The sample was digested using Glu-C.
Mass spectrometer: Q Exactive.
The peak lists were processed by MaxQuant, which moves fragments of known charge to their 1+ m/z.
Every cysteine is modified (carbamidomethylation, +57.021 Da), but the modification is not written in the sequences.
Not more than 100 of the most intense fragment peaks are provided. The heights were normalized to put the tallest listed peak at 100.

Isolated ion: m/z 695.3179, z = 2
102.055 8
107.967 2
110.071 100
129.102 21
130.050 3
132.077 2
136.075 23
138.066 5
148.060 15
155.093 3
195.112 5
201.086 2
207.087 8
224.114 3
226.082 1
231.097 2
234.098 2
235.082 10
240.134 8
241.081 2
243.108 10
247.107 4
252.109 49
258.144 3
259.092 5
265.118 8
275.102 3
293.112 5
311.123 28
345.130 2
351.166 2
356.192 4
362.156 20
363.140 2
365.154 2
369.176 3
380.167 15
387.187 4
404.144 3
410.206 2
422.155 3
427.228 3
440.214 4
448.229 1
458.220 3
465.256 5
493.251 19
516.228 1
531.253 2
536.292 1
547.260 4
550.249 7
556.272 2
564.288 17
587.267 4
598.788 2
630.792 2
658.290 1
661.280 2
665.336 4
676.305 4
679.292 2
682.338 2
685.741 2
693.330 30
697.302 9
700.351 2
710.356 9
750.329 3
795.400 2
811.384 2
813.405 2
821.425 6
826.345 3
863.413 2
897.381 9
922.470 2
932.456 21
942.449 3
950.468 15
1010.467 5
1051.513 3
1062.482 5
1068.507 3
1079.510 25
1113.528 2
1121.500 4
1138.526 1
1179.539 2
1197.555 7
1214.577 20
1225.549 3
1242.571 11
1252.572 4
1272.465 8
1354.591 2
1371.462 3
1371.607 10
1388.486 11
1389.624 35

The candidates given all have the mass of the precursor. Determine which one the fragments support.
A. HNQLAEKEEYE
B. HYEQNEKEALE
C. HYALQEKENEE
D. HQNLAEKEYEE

HNQLAEKEEYE, candidate A. Ion matches (b and y): 17 for A, 3 for B, 4 for C and 14 for D.

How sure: firm
Fragment ions: immonium E 102.055; immonium H 110.071; y1-H2O 130.050; immonium Y 136.075; y1 148.060; internal-AE 201.086; a2 224.114; internal-EE-CO 231.097; b2-H2O 234.098; b2-NH3 235.082; internal-EK-H2O 240.134; internal-EE-H2O 241.081; internal-NQ 243.108; b2 252.109; internal-EK 258.144; internal-EE 259.092; y2-H2O 293.112; y2 311.123; internal-NQL 356.192; b3-H2O 362.156; b3-NH3 363.140; internal-EKE-H2O 369.176; b3 380.167; internal-EKE 387.187; y3-H2O 422.155; internal-NQLA 427.228; internal-AEKE 458.220; a4 465.256; b4 493.251; internal-EKEE 516.228; b9-H2O 2+ 531.253; a5 536.292; b5-NH3 547.260; internal-KEEY 550.249; b5 564.288; a6 665.336; b6-NH3 676.305; y5-H2O 679.292; b6 693.330; y5 697.302; b7 821.425; y6 826.345; y7 897.381; a8 922.470; b8-H2O 932.456; b8 950.468; y8 1010.467; a9 1051.513; b9-NH3 1062.482; b9 1079.510; y9-NH3 1121.500; y9 1138.526; a10 1214.577; b10-NH3 1225.549; b10 1242.571; y10 1252.572; precursor 1389.624